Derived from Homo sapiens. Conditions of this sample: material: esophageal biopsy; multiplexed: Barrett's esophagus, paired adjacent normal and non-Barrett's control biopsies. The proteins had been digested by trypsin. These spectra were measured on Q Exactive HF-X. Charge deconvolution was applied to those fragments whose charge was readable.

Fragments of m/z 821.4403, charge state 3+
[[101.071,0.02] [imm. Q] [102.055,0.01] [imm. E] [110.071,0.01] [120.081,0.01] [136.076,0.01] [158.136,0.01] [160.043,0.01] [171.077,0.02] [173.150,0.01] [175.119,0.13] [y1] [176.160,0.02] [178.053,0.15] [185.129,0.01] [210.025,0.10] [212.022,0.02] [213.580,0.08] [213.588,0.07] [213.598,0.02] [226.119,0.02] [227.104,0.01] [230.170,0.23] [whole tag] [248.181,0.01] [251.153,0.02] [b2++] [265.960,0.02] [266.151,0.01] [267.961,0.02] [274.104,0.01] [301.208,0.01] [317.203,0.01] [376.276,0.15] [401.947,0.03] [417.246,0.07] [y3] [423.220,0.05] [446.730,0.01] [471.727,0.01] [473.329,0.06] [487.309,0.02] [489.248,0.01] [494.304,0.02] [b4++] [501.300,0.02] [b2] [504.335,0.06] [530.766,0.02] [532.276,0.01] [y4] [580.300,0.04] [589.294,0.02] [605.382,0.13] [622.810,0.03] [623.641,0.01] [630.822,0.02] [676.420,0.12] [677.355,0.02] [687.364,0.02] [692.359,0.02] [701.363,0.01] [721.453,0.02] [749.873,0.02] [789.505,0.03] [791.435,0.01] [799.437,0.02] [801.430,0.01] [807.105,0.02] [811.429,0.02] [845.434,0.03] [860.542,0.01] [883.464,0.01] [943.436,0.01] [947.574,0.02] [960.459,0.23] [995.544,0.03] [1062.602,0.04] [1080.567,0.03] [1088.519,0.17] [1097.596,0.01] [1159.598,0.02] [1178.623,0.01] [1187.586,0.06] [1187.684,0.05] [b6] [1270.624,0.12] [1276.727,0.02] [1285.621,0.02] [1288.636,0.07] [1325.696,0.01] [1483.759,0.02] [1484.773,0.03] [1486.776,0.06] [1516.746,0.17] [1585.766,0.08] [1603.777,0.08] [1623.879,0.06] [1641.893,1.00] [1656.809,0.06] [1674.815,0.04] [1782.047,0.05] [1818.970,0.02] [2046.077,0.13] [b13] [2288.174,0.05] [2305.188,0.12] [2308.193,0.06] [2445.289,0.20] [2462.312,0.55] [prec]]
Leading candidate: (tmt)-RDK(tmt)EAELQC(cam)TQLDLER (90%)
Elemental formula: C97[13C]8H178N28[15N]2O35S; Calculated monoisotopic mass: 2461.3001 Da; Precursor mass error: -0.4 ppm; Intensity explained: 21%; Bond coverage: 6 of 15; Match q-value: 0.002; Residues the ladder does not order: R1-D2, K3-E4, A5-E6, L7-L12, L14-E15